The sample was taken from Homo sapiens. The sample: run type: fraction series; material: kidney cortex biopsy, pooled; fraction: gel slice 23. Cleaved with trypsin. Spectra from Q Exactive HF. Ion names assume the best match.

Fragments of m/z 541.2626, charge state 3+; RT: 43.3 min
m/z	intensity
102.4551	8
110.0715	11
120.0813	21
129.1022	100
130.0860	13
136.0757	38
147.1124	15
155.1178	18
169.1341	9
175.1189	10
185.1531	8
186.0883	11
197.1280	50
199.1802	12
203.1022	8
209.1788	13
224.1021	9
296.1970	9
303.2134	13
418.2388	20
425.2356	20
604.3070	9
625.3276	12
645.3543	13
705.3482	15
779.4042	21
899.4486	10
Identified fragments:
147.1124: y1
303.2134: y2
418.2388: y3
604.3070: y5
705.3482: y6
197.1280: b2
296.1970: b3
425.2356: b4
129.1022: y1-H2O
130.0860: y1-NH3
169.1341: a2
120.0813: imm F
Shortlist:
1. (+26)-LGVEFDETTADDRK | 0.85
2. other | 0.15
Modifications: an acetaldehyde adduct on the N-terminus | Matched intensity: 60% | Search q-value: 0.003 | Taxon: Homo sapiens | Neutral mass: 1620.766 Da